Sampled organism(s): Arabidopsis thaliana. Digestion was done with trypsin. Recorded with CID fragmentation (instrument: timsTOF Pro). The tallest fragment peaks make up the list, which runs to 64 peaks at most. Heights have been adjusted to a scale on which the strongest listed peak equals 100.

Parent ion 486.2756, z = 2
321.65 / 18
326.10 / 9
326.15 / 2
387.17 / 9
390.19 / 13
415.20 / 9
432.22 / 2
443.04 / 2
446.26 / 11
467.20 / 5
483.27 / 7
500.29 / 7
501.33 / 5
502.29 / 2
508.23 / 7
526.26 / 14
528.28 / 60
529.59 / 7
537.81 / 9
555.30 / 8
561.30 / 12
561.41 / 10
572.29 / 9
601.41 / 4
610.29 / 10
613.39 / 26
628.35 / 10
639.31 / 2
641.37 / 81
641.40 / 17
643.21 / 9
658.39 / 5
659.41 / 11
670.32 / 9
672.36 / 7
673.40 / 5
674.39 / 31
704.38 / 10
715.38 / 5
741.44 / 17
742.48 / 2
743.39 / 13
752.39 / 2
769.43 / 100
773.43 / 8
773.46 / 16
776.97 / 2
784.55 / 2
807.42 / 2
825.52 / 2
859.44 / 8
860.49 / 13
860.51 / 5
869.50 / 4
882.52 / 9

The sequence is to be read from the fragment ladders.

The precursor's neutral mass is 970.537 Da, given m/z 486.2756 and charge 2+.

b ladder from the N-terminus, baseline proton = 1.007:
b(n) 415.20: +414.19 = unidentified residues
b(n) 528.28: +113.08 = L/I
b(n) 641.37: +113.09 = L/I
b(n) 769.43: +128.06 = Q
b(n) 882.52: +113.09 = L/I
From the final b ion to the whole peptide (MH+ minus water): 71.01 = A

Result: {414.19}LLQLA, incomplete where a mass is shown. Any L could be I.

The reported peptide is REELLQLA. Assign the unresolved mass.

Gap 414.19 -> REE (414.186)
The whole peptide comes to 970.545 Da, against 970.537 measured.

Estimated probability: 90%
Ion assignments:
415.20 → b(3)
500.29 → a(4)
528.28 → b(4)
641.37 → b(5)
752.39 → b(6)-NH3
769.43 → b(6)
882.52 → b(7)